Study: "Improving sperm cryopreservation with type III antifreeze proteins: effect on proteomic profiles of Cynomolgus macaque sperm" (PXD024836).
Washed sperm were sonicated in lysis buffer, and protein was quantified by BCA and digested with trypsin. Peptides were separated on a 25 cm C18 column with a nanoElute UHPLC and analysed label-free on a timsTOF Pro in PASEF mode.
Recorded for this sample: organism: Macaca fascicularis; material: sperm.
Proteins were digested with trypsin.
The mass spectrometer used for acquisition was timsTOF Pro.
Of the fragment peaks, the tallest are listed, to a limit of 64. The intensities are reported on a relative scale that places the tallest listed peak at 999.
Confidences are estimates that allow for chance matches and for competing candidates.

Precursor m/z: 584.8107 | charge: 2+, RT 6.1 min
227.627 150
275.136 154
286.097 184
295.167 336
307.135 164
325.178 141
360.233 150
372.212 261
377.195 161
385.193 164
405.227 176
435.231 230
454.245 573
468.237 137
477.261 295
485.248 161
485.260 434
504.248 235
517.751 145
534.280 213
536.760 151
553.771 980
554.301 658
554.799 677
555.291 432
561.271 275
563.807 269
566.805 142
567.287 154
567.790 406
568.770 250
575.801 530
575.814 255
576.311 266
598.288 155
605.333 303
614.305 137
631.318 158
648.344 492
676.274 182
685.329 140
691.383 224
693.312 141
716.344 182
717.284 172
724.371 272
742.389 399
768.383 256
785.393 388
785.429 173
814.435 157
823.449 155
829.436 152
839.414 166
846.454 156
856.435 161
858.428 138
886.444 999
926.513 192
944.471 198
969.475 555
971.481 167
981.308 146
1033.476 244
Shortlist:
1) QALAHGLKC[Carbamidomethyl]K[Carbamyl] 0.25
2) QALAHGLK[Carbamyl]C[Carbamidomethyl]K 0.10
3) another sequence or form 0.65
Observed mass: 1167.607 Da
Explained peaks for the leading candidate: 485.260 [y8 2+], 504.248 [b5-NH3], 561.271 [b6-NH3], 575.814 [precursor-H2O 2+], 576.311 [precursor-NH3 2+], 631.318 [y5-NH3], 648.344 [y5], 691.383 [b7], 768.383 [y6-NH3], 839.414 [y7-NH3], 856.435 [y7]